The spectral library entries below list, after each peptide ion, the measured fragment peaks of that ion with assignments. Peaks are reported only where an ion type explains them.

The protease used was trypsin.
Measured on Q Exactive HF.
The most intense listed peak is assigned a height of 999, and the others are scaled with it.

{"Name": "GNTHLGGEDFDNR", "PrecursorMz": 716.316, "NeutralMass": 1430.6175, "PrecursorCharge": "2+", "data": [[110.072, 650, "imm(H)"], [120.081, 35, "imm(F)"], [172.071, 88, "b2"], [175.119, 273, "y1"], [211.119, 108, "internal TH-28"], [221.103, 42, "internal TH-18"], [223.155, 50, "internal HL-28"], [228.134, 29, "internal LGG"], [239.114, 115, "internal TH"], [251.150, 95, "internal HL"], [272.135, 94, "y2-17"], [289.162, 681, "y2"], [352.198, 48, "internal THL"], [382.183, 265, "a4"], [392.168, 28, "b4-18"], [410.178, 365, "b4"], [495.267, 272, "a5"], [523.261, 282, "b5"], [551.257, 177, "y4"], [580.260, 119, "y10^2"], [630.783, 87, "y11^2"], [666.285, 39, "y5"], [707.806, 97, "precursor-17^2"], [766.345, 27, "b8"], [852.344, 163, "y7"], [892.340, 32, "y8-17"], [909.369, 999, "y8"], [1022.453, 491, "y9"], [1143.465, 39, "b11"], [1159.508, 94, "y10"]]}
Confidence: 0.99